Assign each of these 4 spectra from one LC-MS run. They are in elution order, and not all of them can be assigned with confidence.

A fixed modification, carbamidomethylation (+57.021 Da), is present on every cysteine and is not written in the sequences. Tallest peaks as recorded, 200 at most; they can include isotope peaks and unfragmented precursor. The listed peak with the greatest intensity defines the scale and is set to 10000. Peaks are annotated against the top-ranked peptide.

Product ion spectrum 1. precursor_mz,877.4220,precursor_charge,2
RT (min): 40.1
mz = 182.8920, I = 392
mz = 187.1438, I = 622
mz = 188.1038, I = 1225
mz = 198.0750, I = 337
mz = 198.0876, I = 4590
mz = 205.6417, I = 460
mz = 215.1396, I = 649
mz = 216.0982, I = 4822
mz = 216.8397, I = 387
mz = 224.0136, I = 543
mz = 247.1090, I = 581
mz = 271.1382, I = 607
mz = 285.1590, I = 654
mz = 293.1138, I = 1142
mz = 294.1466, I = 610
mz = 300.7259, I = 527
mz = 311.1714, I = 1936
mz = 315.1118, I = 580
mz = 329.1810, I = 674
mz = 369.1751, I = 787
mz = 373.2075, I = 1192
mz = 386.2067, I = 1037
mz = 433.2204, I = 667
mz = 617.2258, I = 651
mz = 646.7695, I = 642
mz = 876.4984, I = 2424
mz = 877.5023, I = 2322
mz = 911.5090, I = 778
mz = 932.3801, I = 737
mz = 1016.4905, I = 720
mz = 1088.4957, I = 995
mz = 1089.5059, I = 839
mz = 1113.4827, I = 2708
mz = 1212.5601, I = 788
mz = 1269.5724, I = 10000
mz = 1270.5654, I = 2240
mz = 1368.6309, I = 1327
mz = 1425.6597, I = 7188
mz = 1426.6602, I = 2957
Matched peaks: internal TI-28 (187.1438) | a2 (188.1038) | b2-18 (198.0876) | internal TI (215.1396) | b2 (216.0982) | y2-18 (293.1138) | b3-18 (311.1714) | internal PGC (315.1118) | b3 (329.1810) | b4-17 (369.1751) | b4 (386.2067) | b9 (911.5090) | y9 (1113.4827) | y10 (1212.5601) | y11 (1269.5724) | y11 M+1 (1270.5654) | y12 (1368.6309) | y13 (1425.6597) | y13 M+1 (1426.6602)
ID: NTIGVGVNRPGCFAEY
Probability: 90%

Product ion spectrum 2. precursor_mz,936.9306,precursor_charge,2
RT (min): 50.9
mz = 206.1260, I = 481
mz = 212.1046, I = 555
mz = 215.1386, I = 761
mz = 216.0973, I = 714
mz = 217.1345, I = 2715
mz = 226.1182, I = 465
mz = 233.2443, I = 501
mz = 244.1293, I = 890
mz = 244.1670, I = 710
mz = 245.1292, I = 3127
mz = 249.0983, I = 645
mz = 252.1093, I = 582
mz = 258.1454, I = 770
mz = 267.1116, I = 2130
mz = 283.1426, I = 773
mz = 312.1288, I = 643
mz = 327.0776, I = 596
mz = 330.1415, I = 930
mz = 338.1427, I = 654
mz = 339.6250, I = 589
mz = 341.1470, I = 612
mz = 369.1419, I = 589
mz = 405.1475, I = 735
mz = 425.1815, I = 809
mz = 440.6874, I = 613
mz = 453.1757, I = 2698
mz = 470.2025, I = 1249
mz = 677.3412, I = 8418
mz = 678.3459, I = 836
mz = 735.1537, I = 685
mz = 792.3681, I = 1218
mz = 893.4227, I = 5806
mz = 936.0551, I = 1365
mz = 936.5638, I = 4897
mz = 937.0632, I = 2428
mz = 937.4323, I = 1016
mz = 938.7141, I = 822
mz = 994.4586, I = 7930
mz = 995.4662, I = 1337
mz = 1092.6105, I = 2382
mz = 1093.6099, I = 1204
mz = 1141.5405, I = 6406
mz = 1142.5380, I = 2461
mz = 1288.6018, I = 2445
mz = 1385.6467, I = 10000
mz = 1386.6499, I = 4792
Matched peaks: internal NP (212.1046) | b3 (216.0973) | internal PF-28 (217.1345) | internal PF (245.1292) | internal GTGN (330.1415) | b6-18 (470.2025) | y6 (677.3412) | y6 M+1 (678.3459) | y7 (792.3681) | y8 (893.4227) | y9 (994.4586) | y9 M+1 (995.4662) | y10 (1141.5405) | y10 M+1 (1142.5380) | y11 (1288.6018) | y12 (1385.6467) | y12 M+1 (1386.6499)
ID: SAGTGNPFFTTDSAACLR
Probability: 90%

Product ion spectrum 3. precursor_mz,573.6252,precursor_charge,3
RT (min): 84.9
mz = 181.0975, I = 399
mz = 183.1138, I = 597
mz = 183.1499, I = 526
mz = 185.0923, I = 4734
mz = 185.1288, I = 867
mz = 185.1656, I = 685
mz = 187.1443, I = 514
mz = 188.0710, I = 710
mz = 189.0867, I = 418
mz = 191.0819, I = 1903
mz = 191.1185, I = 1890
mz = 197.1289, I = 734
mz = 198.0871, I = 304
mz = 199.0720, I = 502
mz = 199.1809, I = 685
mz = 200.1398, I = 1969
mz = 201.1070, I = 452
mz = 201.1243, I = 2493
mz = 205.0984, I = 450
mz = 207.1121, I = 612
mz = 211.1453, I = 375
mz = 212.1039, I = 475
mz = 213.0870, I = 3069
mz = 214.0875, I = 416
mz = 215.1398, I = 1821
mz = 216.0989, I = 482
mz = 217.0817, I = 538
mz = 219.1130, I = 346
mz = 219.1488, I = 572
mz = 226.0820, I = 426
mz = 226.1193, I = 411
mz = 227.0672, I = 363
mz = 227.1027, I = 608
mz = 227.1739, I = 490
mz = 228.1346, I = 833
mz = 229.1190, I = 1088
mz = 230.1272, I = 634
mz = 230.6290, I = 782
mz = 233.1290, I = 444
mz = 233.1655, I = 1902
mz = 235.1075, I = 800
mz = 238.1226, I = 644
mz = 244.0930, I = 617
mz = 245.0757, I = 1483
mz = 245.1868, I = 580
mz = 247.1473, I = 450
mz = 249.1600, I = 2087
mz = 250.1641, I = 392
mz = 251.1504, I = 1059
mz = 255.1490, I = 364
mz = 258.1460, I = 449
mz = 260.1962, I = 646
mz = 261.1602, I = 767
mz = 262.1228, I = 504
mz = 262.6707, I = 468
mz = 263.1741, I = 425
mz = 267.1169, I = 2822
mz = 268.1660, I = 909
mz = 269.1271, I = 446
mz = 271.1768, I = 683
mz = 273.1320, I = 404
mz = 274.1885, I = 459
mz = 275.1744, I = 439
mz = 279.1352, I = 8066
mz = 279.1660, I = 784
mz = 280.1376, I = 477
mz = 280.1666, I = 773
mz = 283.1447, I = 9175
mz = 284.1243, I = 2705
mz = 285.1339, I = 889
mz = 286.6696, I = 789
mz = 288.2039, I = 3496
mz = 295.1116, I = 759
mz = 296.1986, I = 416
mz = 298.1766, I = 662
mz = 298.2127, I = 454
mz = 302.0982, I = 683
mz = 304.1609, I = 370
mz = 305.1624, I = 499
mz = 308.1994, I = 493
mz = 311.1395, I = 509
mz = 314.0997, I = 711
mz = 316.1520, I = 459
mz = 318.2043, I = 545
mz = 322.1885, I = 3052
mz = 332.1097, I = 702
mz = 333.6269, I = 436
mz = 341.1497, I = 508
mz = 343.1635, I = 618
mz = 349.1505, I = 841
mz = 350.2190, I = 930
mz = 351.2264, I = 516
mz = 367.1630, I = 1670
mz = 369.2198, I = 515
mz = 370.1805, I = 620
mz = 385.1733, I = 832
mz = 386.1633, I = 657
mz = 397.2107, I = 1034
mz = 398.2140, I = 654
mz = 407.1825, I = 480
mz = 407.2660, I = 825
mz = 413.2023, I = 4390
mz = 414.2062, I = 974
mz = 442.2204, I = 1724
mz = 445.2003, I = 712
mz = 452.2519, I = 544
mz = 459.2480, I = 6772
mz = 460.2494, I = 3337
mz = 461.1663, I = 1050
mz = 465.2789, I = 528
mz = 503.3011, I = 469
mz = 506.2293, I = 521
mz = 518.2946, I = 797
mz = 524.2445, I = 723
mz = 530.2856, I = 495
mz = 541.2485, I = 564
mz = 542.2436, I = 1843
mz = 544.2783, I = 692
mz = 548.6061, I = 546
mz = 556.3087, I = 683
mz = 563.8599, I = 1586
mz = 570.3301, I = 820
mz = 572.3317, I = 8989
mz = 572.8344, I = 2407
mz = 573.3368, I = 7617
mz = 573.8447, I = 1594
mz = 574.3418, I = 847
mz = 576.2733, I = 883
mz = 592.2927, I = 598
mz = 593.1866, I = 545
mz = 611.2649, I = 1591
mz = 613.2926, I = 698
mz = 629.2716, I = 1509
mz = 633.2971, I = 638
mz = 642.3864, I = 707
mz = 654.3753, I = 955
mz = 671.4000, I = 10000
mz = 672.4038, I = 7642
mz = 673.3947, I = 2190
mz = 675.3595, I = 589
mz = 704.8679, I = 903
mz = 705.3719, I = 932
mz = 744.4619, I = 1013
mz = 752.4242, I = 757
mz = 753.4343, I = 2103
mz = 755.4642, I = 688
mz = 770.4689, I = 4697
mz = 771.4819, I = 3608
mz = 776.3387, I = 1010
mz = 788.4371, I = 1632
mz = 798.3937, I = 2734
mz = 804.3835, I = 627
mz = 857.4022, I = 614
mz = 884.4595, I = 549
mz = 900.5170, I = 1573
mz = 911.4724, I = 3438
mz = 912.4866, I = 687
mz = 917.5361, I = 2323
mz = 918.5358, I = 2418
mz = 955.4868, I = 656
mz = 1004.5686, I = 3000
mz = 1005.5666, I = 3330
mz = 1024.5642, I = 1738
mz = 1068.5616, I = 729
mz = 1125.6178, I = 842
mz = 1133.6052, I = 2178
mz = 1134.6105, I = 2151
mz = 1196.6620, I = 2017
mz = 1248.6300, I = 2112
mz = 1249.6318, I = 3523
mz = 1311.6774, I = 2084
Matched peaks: a2 (283.1447) | b2 (311.1395) | y13^2 (704.8679) | y13^2 M+1 (705.3719) | y7 (798.3937) | y8 (911.4724) | y9 (1024.5642) | y10 (1125.6178) | y11 (1196.6620) | y12 (1311.6774)
ID: YFPDATILALTTNEK with a sodium ion in place of a proton (+21.982 Da); the site is not settled
Probability: 40%

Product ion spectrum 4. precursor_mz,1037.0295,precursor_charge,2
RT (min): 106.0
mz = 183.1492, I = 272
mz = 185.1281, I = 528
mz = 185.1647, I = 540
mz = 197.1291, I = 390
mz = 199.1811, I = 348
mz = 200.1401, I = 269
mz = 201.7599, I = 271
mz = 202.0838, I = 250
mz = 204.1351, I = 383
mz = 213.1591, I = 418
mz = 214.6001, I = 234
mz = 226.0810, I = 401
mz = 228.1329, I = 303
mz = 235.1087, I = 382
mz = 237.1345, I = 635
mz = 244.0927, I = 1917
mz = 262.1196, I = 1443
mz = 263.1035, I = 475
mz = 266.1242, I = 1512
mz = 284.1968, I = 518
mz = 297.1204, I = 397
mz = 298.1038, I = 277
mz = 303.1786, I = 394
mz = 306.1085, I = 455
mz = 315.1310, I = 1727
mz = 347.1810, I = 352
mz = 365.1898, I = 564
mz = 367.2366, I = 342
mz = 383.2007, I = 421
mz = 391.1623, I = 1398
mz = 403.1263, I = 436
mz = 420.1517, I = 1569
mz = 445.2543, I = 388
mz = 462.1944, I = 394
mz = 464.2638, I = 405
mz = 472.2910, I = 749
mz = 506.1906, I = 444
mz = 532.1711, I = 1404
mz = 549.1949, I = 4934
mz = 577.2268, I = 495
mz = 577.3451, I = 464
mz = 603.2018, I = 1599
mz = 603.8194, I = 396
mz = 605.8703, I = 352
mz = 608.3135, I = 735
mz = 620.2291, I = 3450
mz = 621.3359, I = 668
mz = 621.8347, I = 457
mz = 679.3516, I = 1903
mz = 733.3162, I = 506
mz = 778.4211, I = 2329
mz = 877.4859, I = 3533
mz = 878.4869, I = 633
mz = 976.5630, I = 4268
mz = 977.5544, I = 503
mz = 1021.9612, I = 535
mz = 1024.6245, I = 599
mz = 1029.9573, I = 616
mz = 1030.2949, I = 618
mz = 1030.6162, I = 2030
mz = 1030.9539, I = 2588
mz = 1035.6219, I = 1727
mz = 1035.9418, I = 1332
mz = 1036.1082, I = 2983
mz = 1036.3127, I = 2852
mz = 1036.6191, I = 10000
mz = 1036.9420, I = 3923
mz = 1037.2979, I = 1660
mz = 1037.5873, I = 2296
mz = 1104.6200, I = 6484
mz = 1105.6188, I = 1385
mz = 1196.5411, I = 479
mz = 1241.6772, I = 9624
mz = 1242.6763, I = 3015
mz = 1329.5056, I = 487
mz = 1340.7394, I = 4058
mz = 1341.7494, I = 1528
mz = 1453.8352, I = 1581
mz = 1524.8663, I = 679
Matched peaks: internal AL (185.1281) | internal LV-28 (185.1647) | internal QV-28 (200.1401) | internal LV (213.1591) | internal NE-18 (226.0810) | internal QV (228.1329) | internal AY (235.1087) | internal VH (237.1345) | internal NE (244.0927) | internal FN (262.1196) | internal HQ (266.1242) | internal ALV (284.1968) | internal NEA-18 (297.1204) | y3 (303.1786) | b2 (306.1085) | internal NEA (315.1310) | internal FNE (391.1623) | b3-17 (403.1263) | b3 (420.1517) | y5 (445.2543) | internal VHQV (464.2638) | b4-17 (532.1711) | b4 (549.1949) | b5-17 (603.2018) | y6 (608.3135) | b5 (620.2291) | y12^2 (621.3359) | y12^2 M+1 (621.8347) | y7 (679.3516) | b6 (733.3162) | y8 (778.4211) | y9 (877.4859) | y9 M+1 (878.4869) | y10 (976.5630) | y11 (1104.6200) | y11 M+1 (1105.6188) | y12 (1241.6772) | y12 M+1 (1242.6763) | y13 (1340.7394) | y13 M+1 (1341.7494) | y14 (1453.8352) | y15 (1524.8663)
ID: (+43.01)-DFNEALVHQVVVAYAAGAR
Probability: 85%

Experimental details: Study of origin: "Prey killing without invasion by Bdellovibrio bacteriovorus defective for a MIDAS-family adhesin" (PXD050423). Experimental condition: organism: Escherichia coli prey with Bdellovibrio bacteriovorus predator; strain: B. bacteriovorus HD100 Δbd0875 on E. coli S17-1; material: empty bdelloplasts enriched by Percoll gradient; genotype: predator deletion of bd0875 (MIDAS adhesin). Enzyme: trypsin. Acquisition details: instrument Q Exactive, fragmentation HCD.